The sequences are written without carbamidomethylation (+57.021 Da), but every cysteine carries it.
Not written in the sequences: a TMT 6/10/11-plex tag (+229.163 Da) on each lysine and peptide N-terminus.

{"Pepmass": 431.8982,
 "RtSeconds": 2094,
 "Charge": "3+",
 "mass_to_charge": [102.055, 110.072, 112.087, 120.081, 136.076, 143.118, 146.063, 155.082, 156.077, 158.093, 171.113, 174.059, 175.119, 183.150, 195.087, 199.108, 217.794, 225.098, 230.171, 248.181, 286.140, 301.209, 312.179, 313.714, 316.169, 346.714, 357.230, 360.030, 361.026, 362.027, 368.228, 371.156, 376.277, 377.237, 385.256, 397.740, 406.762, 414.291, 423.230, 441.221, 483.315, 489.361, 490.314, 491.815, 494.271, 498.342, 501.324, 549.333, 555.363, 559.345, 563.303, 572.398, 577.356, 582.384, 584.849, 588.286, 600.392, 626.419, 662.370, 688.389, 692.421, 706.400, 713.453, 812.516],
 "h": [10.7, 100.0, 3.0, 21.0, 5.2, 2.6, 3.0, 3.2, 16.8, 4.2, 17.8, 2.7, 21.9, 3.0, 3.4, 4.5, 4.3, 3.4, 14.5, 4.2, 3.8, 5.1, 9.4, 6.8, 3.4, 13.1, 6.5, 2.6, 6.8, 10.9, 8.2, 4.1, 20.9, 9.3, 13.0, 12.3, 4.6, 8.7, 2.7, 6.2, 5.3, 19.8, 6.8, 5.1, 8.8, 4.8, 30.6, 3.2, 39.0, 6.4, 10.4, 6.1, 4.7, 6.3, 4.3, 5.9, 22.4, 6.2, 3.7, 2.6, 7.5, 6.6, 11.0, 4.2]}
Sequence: FISEFEHR (0.99)
Error: +0.9 ppm
Matched intensity: 36%
Bonds covered: 6 of 7
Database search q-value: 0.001
From protein: 26S proteasome non-ATPase regulatory subunit 13 (Psmd13, B0BN93)
Position in protein: 63-70
Observed mass: 1292.673 Da
Specificity: one end was not made by the enzyme
Matched peaks:
* 102.055 = Imm-E
* 110.072 = Imm-H
* 112.087 = Imm-R-NH3
* 120.081 = Imm-F
* 158.093 = y1-NH3
* 175.119 = y1
* 230.171 = cleaved tag
* 286.140 = y4-NH3^2+
* 312.179 = y2
* 377.237 = b1
* 441.221 = y3
* 559.345 = b3-H2O
* 577.356 = b3
* 588.286 = y4
* 688.389 = b4-H2O
* 706.400 = b4

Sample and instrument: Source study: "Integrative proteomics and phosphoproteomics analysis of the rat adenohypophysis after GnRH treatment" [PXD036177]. Organism: Rattus norvegicus. Conditions of this sample: material: adenohypophysis; multiplexed conditions: negative control and GnRH (gonadorelin) treated. Protein cleavage by trypsin. Mass spectrometer Q Exactive HF, fragmentation HCD.